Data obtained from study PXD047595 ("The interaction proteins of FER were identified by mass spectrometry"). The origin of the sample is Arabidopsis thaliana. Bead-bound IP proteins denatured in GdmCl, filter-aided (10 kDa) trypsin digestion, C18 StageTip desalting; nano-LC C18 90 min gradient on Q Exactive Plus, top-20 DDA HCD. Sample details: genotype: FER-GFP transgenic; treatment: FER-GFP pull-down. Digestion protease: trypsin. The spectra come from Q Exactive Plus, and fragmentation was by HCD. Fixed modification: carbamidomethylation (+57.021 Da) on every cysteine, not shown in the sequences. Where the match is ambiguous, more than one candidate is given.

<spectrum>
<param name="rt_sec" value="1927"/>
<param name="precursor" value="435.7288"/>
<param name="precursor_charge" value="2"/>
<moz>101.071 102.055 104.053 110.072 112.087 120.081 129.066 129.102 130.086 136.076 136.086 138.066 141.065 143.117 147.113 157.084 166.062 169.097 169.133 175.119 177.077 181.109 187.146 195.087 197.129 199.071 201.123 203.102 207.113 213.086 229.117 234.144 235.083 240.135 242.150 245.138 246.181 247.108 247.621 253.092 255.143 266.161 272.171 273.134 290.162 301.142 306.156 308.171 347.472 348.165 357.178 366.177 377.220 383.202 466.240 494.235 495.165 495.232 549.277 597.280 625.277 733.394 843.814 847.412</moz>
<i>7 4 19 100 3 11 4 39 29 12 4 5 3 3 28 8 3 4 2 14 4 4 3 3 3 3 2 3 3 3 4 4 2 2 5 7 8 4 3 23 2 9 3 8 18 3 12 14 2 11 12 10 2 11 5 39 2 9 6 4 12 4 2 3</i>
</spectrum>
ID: HDLQMVK
Confidence in the match: 99%
PTMs: none | Molecular formula: C37H63N11O11S | Monoisotopic mass: 869.4429 Da | Mass error: +0.1 ppm | Explained intensity: 62% | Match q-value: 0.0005 | Observed mass: 869.443 Da | Cleavage: one end was not made by the enzyme | Residues the ladder does not order: none
Peak assignments: 101.071 (immonium Q), 104.053 (immonium M), 110.072 (immonium H), 129.102 (y1-18), 130.086 (y1-17), 147.113 (y1), 201.123 (DL-28 internal), 229.117 (DL internal), 235.083 (b2-18), 242.150 (LQ internal), 246.181 (y2), 247.621 (b4^2), 253.092 (b2), 348.165 (b3-18), 357.178 (DLQ internal), 366.177 (b3), 377.220 (y3), 466.240 (a4), 494.235 (b4), 597.280 (a5), 625.277 (b5), 733.394 (y6)